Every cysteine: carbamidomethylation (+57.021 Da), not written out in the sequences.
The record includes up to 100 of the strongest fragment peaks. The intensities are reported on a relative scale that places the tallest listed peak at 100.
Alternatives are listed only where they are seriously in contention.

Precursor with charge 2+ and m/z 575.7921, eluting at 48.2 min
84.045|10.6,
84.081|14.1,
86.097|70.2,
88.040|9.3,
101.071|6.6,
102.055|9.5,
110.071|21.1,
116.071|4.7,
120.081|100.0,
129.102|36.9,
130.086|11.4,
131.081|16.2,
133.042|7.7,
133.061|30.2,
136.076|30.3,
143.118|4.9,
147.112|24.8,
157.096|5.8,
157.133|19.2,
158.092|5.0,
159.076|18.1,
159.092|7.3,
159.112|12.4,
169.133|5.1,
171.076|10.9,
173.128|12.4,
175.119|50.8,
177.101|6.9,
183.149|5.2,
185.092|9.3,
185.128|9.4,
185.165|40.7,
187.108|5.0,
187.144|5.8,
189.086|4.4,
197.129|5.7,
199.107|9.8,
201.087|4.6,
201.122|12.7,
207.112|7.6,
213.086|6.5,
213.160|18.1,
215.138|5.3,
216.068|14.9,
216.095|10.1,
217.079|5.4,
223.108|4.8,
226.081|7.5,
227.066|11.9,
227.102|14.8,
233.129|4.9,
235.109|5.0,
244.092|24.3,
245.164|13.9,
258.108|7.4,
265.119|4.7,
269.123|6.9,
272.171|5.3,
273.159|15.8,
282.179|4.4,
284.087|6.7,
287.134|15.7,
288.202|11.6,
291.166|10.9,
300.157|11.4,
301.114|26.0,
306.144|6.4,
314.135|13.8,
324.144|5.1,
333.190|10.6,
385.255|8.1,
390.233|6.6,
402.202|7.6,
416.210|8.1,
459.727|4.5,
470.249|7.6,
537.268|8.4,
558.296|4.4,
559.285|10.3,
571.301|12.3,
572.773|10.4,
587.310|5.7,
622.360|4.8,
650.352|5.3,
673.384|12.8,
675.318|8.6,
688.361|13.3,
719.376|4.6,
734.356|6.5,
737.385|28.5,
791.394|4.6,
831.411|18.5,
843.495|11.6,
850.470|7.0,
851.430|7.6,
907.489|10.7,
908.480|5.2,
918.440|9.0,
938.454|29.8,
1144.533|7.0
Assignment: DQGLSIM(+15.99)VSGK, near certain, 99%
Precursor error: -0.3 ppm
Matched intensity: 30%
What each peak is: 84.045 [imm(Q-17)], 84.081 [imm(K-17)], 86.097 [imm(L/I)], 88.040 [a1], 101.071 [imm(Q)], 129.102 [y1-18], 130.086 [y1-17], 147.112 [y1], 187.108 [y2-17], 216.095 [a2], 226.081 [b2-18], 227.066 [b2-17], 244.092 [b2], 284.087 [b3-17], 291.166 [y3], 301.114 [b3], 390.233 [y4], 537.268 [y5], 650.352 [y6], 673.384 [y7-64], 719.376 [y7-18], 737.385 [y7], 843.495 [y9-64], 850.470 [y8], 907.489 [y9]
Probably co-isolated: TGFSTSPESPYTHWK, charge 3, m/z 575.60; its peaks: 159.076 [b2], 306.144 [b3], 333.190 [y2], 470.249 [y3], 571.301 [y4], 734.356 [y5], 831.411 [y6], 918.440 [y7], 1144.533 [y9]

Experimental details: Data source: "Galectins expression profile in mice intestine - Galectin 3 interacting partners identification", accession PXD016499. In terms of species, the sample is from Mus musculus. The protein sample was treated with trypsin for digestion. Tandem mass spectra were obtained by HCD.